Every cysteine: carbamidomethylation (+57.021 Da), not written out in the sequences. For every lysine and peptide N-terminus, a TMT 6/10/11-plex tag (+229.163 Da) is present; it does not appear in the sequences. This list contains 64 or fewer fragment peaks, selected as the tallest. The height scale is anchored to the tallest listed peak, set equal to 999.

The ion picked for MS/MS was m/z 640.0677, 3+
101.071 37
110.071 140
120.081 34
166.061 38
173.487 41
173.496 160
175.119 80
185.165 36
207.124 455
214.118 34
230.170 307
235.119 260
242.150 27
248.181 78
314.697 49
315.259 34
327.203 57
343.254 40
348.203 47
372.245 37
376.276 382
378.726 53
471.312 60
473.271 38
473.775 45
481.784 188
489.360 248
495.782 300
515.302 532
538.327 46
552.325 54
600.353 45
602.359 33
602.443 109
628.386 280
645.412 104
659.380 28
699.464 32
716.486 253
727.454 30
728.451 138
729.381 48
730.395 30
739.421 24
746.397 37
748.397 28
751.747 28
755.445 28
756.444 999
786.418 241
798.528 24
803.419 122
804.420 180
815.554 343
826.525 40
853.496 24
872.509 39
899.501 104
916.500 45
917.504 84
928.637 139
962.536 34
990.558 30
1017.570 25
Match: IGDLQPHIVNLLK
Conf.: almost certain, 99%
Also possible: -
PTMs: only the fixed ones | Molecular formula: C83[13C]8H154N20[15N]2O22 | Monoisotopic mass: 1917.1817 Da | Precursor error: -0.2 ppm | Matched intensity: 70% | Cleavages seen: 11 of 12 | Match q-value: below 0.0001
Interpreted peaks: imm Q (101.07) | imm H (110.07) | PH-CO internal (207.12) | VN internal (214.12) | whole tag (230.17) | PH internal (235.12) | LQ internal (242.15) | a1 (315.26) | IVN internal (327.20) | b1 (343.25) | PHI internal (348.20) | y1 (376.28) | y2 (489.36) | b7++ (495.78) | b3 (515.30) | b8++ (552.33) | y3 (602.44) | b4 (628.39) | y4-NH3 (699.46) | y4 (716.49) | a5 (728.45) | b5-NH3 (739.42) | b5 (756.44) | y5-NH3 (798.53) | y5 (815.55) | b6 (853.50) | y6 (928.64) | b7 (990.56)

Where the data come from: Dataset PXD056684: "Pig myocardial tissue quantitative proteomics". The sample derives from Sus scrofa domesticus. Sample conditions: strain: Large White; material: myocardial tissue. Digestion was done with trypsin. Instrument and fragmentation method: Orbitrap Fusion, HCD.